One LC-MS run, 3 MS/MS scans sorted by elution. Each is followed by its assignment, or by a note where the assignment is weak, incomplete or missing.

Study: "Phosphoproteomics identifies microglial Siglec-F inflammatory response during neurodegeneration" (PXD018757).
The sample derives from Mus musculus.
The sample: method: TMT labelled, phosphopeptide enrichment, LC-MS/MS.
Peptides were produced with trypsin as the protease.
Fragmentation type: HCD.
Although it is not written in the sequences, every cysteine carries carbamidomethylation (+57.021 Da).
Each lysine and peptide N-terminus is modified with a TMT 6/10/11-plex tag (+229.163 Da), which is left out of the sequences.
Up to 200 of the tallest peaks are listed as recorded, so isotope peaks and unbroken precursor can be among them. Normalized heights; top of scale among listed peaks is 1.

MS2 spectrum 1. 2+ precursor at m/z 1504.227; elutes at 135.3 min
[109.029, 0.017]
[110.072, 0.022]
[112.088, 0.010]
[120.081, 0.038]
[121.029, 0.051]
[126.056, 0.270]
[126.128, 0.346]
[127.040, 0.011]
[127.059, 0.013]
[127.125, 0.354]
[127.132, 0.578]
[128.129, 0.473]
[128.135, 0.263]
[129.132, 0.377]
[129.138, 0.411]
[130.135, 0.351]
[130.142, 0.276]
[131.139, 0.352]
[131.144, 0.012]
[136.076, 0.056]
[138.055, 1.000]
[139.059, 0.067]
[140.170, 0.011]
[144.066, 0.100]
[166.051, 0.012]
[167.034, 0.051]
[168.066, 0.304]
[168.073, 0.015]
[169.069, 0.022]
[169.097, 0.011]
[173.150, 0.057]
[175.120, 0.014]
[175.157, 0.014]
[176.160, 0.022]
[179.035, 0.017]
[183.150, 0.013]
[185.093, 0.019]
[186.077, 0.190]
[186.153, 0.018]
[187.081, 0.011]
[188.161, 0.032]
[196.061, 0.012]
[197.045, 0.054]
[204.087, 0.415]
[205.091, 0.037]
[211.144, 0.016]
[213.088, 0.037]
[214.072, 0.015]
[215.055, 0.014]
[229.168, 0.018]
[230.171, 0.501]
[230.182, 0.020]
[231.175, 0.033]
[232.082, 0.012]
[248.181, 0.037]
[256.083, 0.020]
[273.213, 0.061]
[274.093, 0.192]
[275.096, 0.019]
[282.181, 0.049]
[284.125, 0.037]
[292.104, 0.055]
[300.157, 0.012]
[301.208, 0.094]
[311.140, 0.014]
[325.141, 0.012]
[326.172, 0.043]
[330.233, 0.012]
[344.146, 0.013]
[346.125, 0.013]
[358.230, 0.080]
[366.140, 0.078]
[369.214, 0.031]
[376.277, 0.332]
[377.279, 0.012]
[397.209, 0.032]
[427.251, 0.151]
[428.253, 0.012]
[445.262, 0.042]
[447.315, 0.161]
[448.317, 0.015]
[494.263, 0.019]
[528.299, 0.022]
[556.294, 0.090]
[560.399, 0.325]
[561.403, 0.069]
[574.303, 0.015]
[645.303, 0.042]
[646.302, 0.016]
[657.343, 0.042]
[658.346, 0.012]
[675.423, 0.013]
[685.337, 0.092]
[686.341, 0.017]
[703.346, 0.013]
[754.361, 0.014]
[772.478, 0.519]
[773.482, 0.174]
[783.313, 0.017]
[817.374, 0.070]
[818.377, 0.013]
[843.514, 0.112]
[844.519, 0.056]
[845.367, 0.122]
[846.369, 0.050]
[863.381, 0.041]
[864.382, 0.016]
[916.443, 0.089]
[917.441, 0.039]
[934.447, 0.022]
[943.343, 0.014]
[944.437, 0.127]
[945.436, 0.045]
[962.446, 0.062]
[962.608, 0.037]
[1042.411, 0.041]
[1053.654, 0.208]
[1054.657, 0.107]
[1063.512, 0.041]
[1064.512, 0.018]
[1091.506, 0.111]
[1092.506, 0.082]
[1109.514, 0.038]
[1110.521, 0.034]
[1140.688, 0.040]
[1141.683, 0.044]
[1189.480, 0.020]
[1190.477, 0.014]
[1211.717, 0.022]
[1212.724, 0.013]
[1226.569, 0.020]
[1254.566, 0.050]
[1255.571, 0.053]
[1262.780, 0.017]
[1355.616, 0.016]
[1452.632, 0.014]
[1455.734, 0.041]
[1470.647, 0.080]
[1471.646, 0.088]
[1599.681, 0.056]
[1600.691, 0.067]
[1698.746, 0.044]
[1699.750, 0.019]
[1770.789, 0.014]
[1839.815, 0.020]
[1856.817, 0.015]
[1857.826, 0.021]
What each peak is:
| m/z | ion |
|---|---|
| 376.277 | y1 |
| 447.315 | y2 |
| 560.399 | y3 |
| 675.423 | y4 |
| 772.478 | y5 |
| 843.514 | y6 |
| 1053.654 | y8 |
| 1140.688 | y9 |
| 1211.717 | y10 |
| 301.208 | b1 |
| 358.230 | b2 |
| 783.313 | b5 |
| 943.343 | b6 |
| 1042.411 | b7 |
| 1189.480 | b8 |
| 427.251 | b3-H3PO4 |
| 556.294 | b4-H3PO4 |
| 685.337 | b5-H3PO4 |
| 845.367 | b6-H3PO4 |
| 944.437 | b7-H3PO4 |
| 1091.506 | b8-H3PO4 |
| 1254.566 | b9-H3PO4 |
| 1355.616 | b10-H3PO4 |
| 1470.647 | b11-H3PO4 |
| 1599.681 | b12-H3PO4 |
| 1698.746 | b13-H3PO4 |
| 1856.817 | b15-H3PO4 |
| 273.213 | a1 |
| 330.233 | a2 |
| 282.181 | int PLA |
| 284.125 | int APD |
| 300.157 | int EVA |
| 326.172 | int PDL |
| 344.146 | int DEV |
| 346.125 | int TDE |
| 369.214 | int ASPL |
| 397.209 | int LAPD |
| 494.263 | int PLAPD |
| 120.081 | immonium F |
| 136.076 | immonium Y |
| 230.171 | intact tag |
| 126.128 | reporter |
| 127.125 | reporter |
| 127.132 | reporter |
| 128.129 | reporter |
| 128.135 | reporter |
| 129.132 | reporter |
| 129.138 | reporter |
| 130.135 | reporter |
| 130.142 | reporter |
| 131.139 | reporter |
| 131.144 | reporter |
| 231.175 | intact tag 13C |
| 377.279 | y1 13C |
| 428.253 | b3-H3PO4 13C |
| 448.317 | y2 13C |
| 561.403 | y3 13C |
| 686.341 | b5-H3PO4 13C |
| 773.482 | y5 13C |
| 844.519 | y6 13C |
| 846.369 | b6-H3PO4 13C |
| 945.436 | b7-H3PO4 13C |
| 1054.657 | y8 13C |
| 1092.506 | b8-H3PO4 13C |
| 1141.683 | y9 13C |
| 1190.477 | b8 13C |
| 1212.724 | y10 13C |
| 1255.571 | b9-H3PO4 13C |
| 1471.646 | b11-H3PO4 13C |
| 1600.691 | b12-H3PO4 13C |
| 1699.750 | b13-H3PO4 13C |
| 1857.826 | b15-H3PO4 13C |
Ranking:
#1 AGS(+79.97)EECVFYTDEVASPLAPDLAK (99%)
Chemical formula: C124[13C]8H206N27[15N]2O46PS
Monoisotopic mass: 3006.4339 Da
Protein match: Protein MTSS 2 (Mtss2, Q6P9S0)

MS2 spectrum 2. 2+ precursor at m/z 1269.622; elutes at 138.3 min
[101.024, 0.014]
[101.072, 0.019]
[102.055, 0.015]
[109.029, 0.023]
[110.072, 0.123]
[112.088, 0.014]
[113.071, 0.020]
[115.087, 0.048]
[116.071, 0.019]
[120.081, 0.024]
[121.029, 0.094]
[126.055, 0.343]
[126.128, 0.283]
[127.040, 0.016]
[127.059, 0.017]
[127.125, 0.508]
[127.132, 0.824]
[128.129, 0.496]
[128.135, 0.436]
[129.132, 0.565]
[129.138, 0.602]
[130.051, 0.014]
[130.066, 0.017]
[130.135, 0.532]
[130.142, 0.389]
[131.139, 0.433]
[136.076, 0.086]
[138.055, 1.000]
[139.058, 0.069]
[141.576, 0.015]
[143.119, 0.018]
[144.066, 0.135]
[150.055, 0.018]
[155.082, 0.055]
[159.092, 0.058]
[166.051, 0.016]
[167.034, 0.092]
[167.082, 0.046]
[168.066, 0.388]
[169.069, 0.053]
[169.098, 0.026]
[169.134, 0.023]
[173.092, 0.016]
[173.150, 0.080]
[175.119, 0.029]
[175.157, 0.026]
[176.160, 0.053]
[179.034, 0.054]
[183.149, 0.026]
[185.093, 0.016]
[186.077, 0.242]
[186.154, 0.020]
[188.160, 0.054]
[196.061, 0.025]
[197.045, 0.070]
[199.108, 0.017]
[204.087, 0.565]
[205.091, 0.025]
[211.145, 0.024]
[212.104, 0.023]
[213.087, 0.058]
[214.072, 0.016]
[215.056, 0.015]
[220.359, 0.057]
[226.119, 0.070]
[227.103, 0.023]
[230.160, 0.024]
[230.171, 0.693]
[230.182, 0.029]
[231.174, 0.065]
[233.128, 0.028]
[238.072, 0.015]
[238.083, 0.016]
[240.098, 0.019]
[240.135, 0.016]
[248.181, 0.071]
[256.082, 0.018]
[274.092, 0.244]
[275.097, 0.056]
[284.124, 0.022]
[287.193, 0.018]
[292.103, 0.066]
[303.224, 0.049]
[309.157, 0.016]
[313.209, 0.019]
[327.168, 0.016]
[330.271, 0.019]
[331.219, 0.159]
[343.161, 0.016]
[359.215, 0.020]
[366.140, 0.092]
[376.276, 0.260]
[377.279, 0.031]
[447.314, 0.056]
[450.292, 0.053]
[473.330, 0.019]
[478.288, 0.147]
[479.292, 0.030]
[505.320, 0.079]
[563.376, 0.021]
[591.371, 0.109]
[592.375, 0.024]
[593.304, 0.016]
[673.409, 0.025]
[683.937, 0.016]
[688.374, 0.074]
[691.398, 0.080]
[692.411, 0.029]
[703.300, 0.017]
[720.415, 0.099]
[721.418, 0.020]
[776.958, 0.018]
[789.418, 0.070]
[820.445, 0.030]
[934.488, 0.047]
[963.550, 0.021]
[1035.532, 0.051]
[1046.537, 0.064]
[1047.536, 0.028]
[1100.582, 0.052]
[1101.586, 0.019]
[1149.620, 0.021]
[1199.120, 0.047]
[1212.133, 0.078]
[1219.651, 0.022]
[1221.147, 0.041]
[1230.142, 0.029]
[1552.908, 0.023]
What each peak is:
| m/z | ion |
|---|---|
| 376.276 | y1 |
| 505.320 | y2 |
| 691.398 | y3 |
| 820.445 | y4 |
| 934.488 | y5 |
| 1035.532 | y6 |
| 1219.651 | y8 |
| 331.219 | b1 |
| 478.288 | b2 |
| 591.371 | b3 |
| 720.415 | b4 |
| 303.224 | a1 |
| 450.292 | a2 |
| 563.376 | a3 |
| 102.055 | immonium E |
| 120.081 | immonium F |
| 159.092 | immonium W |
| 230.171 | intact tag |
| 126.128 | reporter |
| 127.125 | reporter |
| 127.132 | reporter |
| 128.129 | reporter |
| 128.135 | reporter |
| 129.132 | reporter |
| 129.138 | reporter |
| 130.135 | reporter |
| 130.142 | reporter |
| 131.139 | reporter |
| 231.174 | intact tag 13C |
| 377.279 | y1 13C |
| 479.292 | b2 13C |
| 592.375 | b3 13C |
| 721.418 | b4 13C |
Ranking:
#1 TFLET(+79.97)STETALTNEWEK (45%)
#2 TFLETS(+79.97)TETALTNEWEK (25%)
#3 TFLETSTET(+79.97)ALTNEWEK (15%)
#4 TFLETST(+79.97)ETALTNEWEK (10%)
Too few site-determining ions to place the modification firmly.
Protein match: Band 4.1-like protein 3 (Epb41l3, Q9WV92)

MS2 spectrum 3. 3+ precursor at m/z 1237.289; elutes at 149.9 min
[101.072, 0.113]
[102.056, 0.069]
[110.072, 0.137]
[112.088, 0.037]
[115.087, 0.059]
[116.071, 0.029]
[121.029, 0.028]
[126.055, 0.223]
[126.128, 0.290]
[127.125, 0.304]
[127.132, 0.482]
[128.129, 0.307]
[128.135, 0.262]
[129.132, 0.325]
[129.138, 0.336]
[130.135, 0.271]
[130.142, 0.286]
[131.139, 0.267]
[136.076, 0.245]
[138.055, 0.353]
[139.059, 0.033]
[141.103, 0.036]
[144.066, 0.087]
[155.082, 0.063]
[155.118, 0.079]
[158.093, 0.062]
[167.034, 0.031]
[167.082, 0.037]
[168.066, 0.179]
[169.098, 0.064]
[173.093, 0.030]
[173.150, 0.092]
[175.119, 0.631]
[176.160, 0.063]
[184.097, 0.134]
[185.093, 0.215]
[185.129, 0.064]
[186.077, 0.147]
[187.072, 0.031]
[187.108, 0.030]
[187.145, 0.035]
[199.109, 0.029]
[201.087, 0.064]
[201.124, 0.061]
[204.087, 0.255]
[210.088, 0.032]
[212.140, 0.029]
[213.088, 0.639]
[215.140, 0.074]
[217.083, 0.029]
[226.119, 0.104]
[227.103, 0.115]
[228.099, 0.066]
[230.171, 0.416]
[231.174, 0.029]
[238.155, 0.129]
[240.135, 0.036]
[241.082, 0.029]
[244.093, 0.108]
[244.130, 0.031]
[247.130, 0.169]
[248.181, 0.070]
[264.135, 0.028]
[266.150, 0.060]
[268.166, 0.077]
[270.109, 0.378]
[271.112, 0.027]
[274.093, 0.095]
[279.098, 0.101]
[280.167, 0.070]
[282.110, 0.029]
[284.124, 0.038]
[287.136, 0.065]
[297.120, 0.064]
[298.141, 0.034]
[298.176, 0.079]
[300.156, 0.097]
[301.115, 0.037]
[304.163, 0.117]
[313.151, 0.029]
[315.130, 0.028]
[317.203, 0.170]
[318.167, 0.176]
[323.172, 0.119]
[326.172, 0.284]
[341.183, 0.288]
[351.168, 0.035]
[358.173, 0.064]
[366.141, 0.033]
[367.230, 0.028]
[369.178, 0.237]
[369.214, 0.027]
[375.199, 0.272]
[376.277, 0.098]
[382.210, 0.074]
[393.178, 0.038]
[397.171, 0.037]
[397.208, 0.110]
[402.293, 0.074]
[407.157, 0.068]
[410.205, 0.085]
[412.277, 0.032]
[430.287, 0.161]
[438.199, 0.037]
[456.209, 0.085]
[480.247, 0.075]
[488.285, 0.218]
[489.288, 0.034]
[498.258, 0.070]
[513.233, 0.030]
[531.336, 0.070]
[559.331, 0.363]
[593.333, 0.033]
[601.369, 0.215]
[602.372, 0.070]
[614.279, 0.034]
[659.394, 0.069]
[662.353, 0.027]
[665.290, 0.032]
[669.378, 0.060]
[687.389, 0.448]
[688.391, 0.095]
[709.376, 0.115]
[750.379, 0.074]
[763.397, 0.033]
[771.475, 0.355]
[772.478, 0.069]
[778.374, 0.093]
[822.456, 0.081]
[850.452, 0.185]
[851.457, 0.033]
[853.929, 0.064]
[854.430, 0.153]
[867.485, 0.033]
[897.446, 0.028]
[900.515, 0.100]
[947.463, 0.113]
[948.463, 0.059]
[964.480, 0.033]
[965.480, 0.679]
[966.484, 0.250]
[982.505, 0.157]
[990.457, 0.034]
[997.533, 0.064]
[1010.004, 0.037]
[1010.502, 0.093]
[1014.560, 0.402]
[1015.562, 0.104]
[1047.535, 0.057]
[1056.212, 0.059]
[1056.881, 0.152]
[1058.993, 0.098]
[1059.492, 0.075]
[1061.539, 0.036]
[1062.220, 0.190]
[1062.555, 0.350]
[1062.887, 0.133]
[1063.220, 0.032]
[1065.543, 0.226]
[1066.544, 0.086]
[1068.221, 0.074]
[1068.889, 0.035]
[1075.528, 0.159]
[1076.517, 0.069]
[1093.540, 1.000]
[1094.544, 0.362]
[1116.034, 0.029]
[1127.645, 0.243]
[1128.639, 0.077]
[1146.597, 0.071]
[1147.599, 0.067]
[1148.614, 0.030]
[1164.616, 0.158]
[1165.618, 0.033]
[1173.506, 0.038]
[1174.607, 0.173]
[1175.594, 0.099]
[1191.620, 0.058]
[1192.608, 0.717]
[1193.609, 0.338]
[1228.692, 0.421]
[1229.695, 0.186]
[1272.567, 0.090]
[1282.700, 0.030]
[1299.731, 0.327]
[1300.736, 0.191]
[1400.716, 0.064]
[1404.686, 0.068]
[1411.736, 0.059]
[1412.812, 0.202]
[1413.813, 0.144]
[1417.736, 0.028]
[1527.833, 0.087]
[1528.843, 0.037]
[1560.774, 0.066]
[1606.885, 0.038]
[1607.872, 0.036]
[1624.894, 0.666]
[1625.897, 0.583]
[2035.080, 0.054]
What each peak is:
| m/z | ion |
|---|---|
| 175.119 | y1 |
| 304.163 | y2 |
| 375.199 | y3 |
| 488.285 | y4 |
| 601.369 | y5 |
| 771.475 | y7 |
| 900.515 | y8 |
| 1014.560 | y9 |
| 1127.645 | y10 |
| 1228.692 | y11 |
| 1299.731 | y12 |
| 1412.812 | y13 |
| 1527.833 | y14 |
| 1624.894 | y15 |
| 317.203 | b1 |
| 430.287 | b2 |
| 559.331 | b3 |
| 687.389 | b4 |
| 850.452 | b5 |
| 965.480 | b6 |
| 1093.540 | b7 |
| 1192.608 | b8 |
| 1404.686 | b10 |
| 1560.774 | b12 |
| 158.093 | y1-NH3 |
| 287.136 | y2-NH3 |
| 358.173 | y3-NH3 |
| 997.533 | y9-NH3 |
| 1282.700 | y12-NH3 |
| 1606.885 | y15-H2O |
| 412.277 | b2-H2O |
| 669.378 | b4-H2O |
| 947.463 | b6-H2O |
| 1076.517 | b7-NH3 |
| 1174.607 | b8-H2O |
| 402.293 | a2 |
| 531.336 | a3 |
| 659.394 | a4 |
| 822.456 | a5 |
| 1065.543 | a7 |
| 1164.616 | a8 |
| 155.082 | int AT-H2O |
| 173.093 | int AT |
| 185.093 | int PD-CO |
| 185.129 | int LA |
| 187.072 | int EG |
| 187.145 | int TL-CO |
| 201.087 | int AE |
| 201.124 | int SL |
| 213.088 | int PD |
| 215.140 | int TL |
| 244.093 | int DQ |
| 270.109 | int PDG |
| 279.098 | int YD |
| 280.167 | int SLP-H2O |
| 298.176 | int SLP |
| 300.156 | int DLA |
| 301.115 | int NEG |
| 326.172 | int LPD |
| 369.178 | int VPDG |
| 397.208 | int PDLA |
| 407.157 | int QYD |
| 498.258 | int PDLAT |
| 101.072 | immonium Q |
| 102.056 | immonium E |
| 112.088 | immonium R-NH3 |
| 136.076 | immonium Y |
| 230.171 | intact tag |
| 126.128 | reporter |
| 127.125 | reporter |
| 127.132 | reporter |
| 128.129 | reporter |
| 128.135 | reporter |
| 129.132 | reporter |
| 129.138 | reporter |
| 130.135 | reporter |
| 130.142 | reporter |
| 131.139 | reporter |
| 231.174 | intact tag 13C |
| 271.112 | int PDG 13C |
| 489.288 | y4 13C |
| 602.372 | y5 13C |
| 688.391 | b4 13C |
| 772.478 | y7 13C |
| 851.457 | b5 13C |
| 948.463 | b6-H2O 13C |
| 966.484 | b6 13C |
| 1015.562 | y9 13C |
| 1066.544 | a7 13C |
| 1094.544 | b7 13C |
| 1128.639 | y10 13C |
| 1165.618 | a8 13C |
| 1193.609 | b8 13C |
| 1229.695 | y11 13C |
| 1300.736 | y12 13C |
| 1413.813 | y13 13C |
| 1528.843 | y14 13C |
| 1625.897 | y15 13C |
Ranking:
#1 SLEQYDQVPDGVS(+79.97)GTSLPDLATLNEGILLAER (40%)
#2 SLEQYDQVPDGVSGTS(+79.97)LPDLATLNEGILLAER (35%)
#3 SLEQYDQVPDGVSGT(+79.97)SLPDLATLNEGILLAER (25%)
Too few site-determining ions to place the modification firmly.
Protein match: Epidermal growth factor receptor substrate 15-like 1 (Eps15l1, Q60902)